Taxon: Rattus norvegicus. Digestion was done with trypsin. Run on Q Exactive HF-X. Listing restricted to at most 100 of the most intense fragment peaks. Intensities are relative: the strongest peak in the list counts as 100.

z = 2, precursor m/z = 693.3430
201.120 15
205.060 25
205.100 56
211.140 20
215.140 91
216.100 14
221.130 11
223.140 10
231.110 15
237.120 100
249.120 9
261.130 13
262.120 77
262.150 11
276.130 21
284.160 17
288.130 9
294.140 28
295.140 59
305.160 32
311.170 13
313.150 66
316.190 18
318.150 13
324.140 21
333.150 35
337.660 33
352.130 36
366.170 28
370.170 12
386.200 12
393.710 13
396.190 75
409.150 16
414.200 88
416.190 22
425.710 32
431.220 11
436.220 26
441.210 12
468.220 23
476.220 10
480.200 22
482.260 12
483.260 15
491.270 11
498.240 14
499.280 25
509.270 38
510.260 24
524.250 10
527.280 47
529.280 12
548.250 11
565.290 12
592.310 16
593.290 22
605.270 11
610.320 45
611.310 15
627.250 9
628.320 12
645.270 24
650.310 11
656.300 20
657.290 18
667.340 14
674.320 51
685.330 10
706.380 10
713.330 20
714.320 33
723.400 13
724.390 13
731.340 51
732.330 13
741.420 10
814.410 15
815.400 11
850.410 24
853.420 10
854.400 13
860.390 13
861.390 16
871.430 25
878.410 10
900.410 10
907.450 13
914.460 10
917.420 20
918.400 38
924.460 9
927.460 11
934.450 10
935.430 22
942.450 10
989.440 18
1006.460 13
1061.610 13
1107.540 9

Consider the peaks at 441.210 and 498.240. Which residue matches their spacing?
Observed 57.030, residue mass 57.021, matched to glycine (G).

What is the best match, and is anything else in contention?
* TLPTNTLM[+15.9949]GFGAF - 99%

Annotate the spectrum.
y2 at 237.120; b2 at 215.140; internal-GFG at 262.120; internal-PTN at 313.150; internal-PTN-H2O at 295.140; b5 at 527.280; b6-H2O at 610.320; b5-H2O at 509.270; internal-M[+15.9949]GF at 352.130; y3 at 294.140; b8-NH3 at 871.430; b5-NH3 at 510.260; y6 at 645.270; internal-M[+15.9949]GFG at 409.150; b6-NH3 at 611.310; y5 at 498.240; b7-NH3 at 724.390; b7-H2O at 723.400; b6 at 628.320; y4 at 441.210; b9-H2O at 927.460; b7 at 741.420; y11-CH4SO at 1107.540

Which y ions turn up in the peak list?
y2, y3, y4, y5 and y6.

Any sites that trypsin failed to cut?
Zero.

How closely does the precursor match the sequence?
A theoretical m/z of 693.3421 puts the error at +1.3 ppm.

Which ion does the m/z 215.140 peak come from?
The ion b2 accounts for m/z 215.140: the first 2 residues (TL), charge 1+.